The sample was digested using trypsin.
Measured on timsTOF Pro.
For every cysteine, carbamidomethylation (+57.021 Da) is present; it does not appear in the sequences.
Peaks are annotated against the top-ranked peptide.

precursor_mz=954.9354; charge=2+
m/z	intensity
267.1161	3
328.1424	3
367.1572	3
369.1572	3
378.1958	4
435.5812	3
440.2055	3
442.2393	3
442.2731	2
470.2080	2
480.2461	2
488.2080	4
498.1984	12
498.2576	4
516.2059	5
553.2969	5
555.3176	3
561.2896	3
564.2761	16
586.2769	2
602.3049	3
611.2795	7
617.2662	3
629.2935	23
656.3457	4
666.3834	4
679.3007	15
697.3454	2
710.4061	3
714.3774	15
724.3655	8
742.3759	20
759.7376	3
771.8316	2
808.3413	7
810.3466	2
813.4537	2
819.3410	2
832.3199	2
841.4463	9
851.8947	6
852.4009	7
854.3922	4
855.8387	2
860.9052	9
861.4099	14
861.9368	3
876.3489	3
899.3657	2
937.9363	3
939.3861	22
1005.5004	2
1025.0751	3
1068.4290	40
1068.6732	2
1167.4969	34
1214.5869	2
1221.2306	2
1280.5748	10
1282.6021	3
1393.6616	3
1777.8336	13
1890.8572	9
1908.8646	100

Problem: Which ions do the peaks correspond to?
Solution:
378.1958 y4
564.2761 y5
679.3007 y6
808.3413 y7
939.3861 y8
1068.4290 y9
1167.4969 y10
1280.5748 y11
1393.6616 y12
697.3454 y12 2+
860.9052 y15 2+
1777.8336 y16
516.2059 b5
629.2935 b6
742.3759 b7
841.4463 b8
851.8947 y15-H2O 2+
852.4009 y15-NH3 2+
369.1572 b4-H2O
498.1984 b5-H2O
611.2795 b6-H2O
724.3655 b7-H2O
813.4537 a8
1908.8646 parent
861.4099 y15 2+ M+1

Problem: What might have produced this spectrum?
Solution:
* MGPTELLVEMEDWSGSK, probability 0.99

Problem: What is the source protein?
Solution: Fibrinogen beta chain (fgb, A0A6P6JKQ8, Carassius auratus), residues 330 to 346; it is shared, with other genes numbering 7.

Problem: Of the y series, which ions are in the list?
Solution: y4, y5, y6, y7, y8, y9, y10, y11, y12, y15 and y16.

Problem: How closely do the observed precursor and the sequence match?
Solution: We calculate m/z 954.9395, so the error is -4.3 ppm.